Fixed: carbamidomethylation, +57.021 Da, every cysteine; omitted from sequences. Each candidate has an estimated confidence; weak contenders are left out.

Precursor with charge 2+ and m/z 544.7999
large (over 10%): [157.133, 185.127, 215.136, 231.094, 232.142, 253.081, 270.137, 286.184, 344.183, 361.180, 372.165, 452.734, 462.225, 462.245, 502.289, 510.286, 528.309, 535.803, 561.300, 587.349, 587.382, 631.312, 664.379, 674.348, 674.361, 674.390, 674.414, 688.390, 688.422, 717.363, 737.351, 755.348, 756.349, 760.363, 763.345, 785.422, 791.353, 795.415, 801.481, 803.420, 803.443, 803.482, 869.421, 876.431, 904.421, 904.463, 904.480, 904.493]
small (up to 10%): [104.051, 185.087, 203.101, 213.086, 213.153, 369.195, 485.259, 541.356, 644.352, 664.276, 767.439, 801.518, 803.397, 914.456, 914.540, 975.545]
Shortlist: {"ALTELVTEGR": 0.99}
Modifications: none | Intensity explained: 33% | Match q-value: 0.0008 | Observed mass: 1087.585 Da | Residues whose order the peaks leave open: A1-L2, G9-R10
Fragment assignments: 157.133 -> a2, 185.127 -> b2, 232.142 -> y2, 344.183 -> int(LTE), 361.180 -> y3, 452.734 -> y8++, 462.225 -> y4, 510.286 -> b5-H2O, 528.309 -> b5, 535.803 -> p-H2O++, 561.300 -> y5, 674.390 -> y6, 785.422 -> y7-H2O, 803.420 -> y7, 904.480 -> y8

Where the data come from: Experimental condition: organism: Vespa mandarinia; material: venom sac (female wasp); extract: acetone-precipitated protein, SDS-PAGE in-gel tryptic digest. The protease here was trypsin. Measurements were performed with TripleTOF 5600+ as the instrument.